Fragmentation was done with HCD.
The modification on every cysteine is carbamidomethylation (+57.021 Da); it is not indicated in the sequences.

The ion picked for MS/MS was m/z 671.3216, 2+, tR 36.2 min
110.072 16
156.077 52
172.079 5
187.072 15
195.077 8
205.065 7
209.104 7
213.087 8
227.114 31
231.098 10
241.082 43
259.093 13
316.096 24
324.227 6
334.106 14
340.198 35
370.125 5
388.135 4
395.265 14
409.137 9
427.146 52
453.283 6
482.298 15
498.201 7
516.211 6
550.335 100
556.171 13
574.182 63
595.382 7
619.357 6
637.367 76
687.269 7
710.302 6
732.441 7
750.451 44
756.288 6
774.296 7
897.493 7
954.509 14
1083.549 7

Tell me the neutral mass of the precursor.
Evaluating 2 × (m/z − 1.00728) gives 1340.629 Da.

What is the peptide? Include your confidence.
EEEGM(ox)LSPILAH - 99%

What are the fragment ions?
immonium H (110.072); y_1+ (156.077); EG internal (187.072); GM(ox) internal (205.065); y_2-H2O+ (209.104); y_2+ (227.114); a_2+ (231.098); b_2-H2O+ (241.082); b_2+ (259.093); EGM(ox)-H2O internal (316.096); PIL internal (324.227); EGM(ox) internal (334.106); y_3+ (340.198); b_3-H2O+ (370.125); b_3+ (388.135); PILA internal (395.265); b_4-H2O+ (427.146); y_4+ (453.283); y_5+ (550.335); b_5-H2O+ (574.182); y_6-H2O+ (619.357); y_6+ (637.367); b_6-H2O+ (687.269); y_7-H2O+ (732.441); y_7+ (750.451); b_7-H2O+ (774.296); y_8+ (897.493); y_9+ (954.509); y_10+ (1083.549)

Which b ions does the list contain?
b2 and b3.